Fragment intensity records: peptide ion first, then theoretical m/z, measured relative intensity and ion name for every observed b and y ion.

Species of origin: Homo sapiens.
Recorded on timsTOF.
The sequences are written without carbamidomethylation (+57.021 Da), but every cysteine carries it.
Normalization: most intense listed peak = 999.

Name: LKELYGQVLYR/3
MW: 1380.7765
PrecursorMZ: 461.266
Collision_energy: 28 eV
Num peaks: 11
338.182 369 y2
368.211 532 y6^2+
371.229 999 b3
451.266 429 y3
484.313 391 b4
550.335 413 y4
647.376 190 b5
678.393 429 y5
704.398 483 b6
735.415 413 y6
832.456 206 b7

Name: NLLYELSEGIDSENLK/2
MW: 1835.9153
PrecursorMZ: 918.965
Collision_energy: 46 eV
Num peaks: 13
341.218 810 b3
374.240 252 y3
503.282 778 y4
504.282 778 b4
705.341 778 y6
746.408 631 b6
818.425 999 y7
833.440 599 b7
875.447 610 y8
1004.490 210 y9
1091.521 526 y10
1204.606 673 y11
1334.647 704 b12

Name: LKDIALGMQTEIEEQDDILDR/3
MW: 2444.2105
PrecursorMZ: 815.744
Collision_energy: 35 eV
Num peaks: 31
403.230 477 y3
470.297 391 b4
502.238 648 y8^2+
516.314 693 y4
541.334 274 b5
566.759 405 y9^2+
600.818 779 b11^2+
631.341 310 y5
654.419 428 b6
657.360 297 b12^2+
687.823 558 y11^2+
721.882 266 b13^2+
738.347 360 y12^2+
746.368 333 y6
786.403 999 b14^2+
802.376 446 y13^2+
842.480 310 b8
850.432 243 b15^2+
874.427 140 y7
896.407 347 y15^2+
952.949 567 y16^2+
970.539 117 b9
988.467 338 y17^2+
1003.469 203 y8
1071.587 198 b10
1078.543 261 b19^2+
1102.523 40 y19^2+
1132.512 333 y9
1200.629 50 b11
1245.596 270 y10
1313.713 90 b12

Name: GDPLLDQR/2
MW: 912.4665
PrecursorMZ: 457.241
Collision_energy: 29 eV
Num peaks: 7
270.108 466 b3
303.178 751 y2
383.193 296 b4
418.204 126 y3
531.289 833 y4
644.373 999 y5
741.425 644 y6

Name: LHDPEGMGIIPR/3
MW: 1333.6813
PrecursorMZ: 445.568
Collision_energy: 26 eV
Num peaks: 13
251.150 271 b2
272.172 471 y2
366.177 690 b3
385.256 623 y3
498.340 438 y4
555.361 999 y5
592.273 452 b5
649.294 599 b6
743.423 304 y7
780.334 447 b7
837.356 471 b8
872.466 361 y8
950.440 295 b9

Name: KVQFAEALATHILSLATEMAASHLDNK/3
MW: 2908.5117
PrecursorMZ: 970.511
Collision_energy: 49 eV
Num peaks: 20
503.298 544 b4
598.825 874 b11^2+
626.326 473 y5
703.377 812 b6
711.909 794 b13^2+
713.358 616 y6
755.425 633 b14^2+
784.395 616 y7
811.967 928 b15^2+
847.485 999 b16^2+
855.432 490 y8
857.446 473 y16^2+
887.499 80 b8
925.975 714 y17^2+
958.536 285 b9
976.499 696 y18^2+
986.472 437 y9
1059.583 196 b10
1216.563 535 y11
1287.600 321 y12

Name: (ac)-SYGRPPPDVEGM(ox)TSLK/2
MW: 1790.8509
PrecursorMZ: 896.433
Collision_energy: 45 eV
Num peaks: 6
506.236 444 b4
652.333 460 y6
781.376 476 y7
880.444 579 y8
912.421 999 b8
1140.532 634 b10